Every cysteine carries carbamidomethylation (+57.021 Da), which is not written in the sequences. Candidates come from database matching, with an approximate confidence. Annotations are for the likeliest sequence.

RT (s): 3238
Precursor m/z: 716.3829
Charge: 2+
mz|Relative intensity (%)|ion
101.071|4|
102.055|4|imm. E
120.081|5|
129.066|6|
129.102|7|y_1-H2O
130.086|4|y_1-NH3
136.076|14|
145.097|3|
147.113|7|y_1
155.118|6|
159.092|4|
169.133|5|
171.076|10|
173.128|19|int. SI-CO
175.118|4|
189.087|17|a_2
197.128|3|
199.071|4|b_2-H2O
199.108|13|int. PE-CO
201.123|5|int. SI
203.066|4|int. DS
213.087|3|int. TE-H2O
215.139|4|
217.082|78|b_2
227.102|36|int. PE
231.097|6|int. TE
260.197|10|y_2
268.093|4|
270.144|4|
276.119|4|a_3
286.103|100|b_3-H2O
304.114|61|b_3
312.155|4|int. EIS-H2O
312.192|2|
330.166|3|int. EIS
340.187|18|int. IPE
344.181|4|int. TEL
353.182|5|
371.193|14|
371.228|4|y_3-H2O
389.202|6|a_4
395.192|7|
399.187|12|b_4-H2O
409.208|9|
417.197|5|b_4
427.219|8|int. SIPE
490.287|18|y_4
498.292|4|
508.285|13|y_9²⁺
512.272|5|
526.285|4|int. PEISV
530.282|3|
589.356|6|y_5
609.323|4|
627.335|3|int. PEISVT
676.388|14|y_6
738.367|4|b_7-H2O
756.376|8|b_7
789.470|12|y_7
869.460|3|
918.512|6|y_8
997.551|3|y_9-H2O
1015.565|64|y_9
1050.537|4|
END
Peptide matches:
* TDSIPEISVTELK, 0.99
Mods: none
Formula: C62H106N14O24
Calculated mass: 1430.7504 Da
Precursor error: +0.6 ppm
Intensity explained: 81%
Bonds covered: 10 of 12
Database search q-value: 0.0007
Termini: one end was not made by the enzyme

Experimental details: The biological material was derived from Synechococcus elongatus PCC 7942 = FACHB-805. Experimental condition: strain: PCC 7942; material: isolated thylakoid membranes; genotype: wild type; medium: BG11; treatment: growth light (40 µmol photons m-2 s-1); time: 14 days. The protease used was trypsin. For these measurements the instrument was Q Exactive.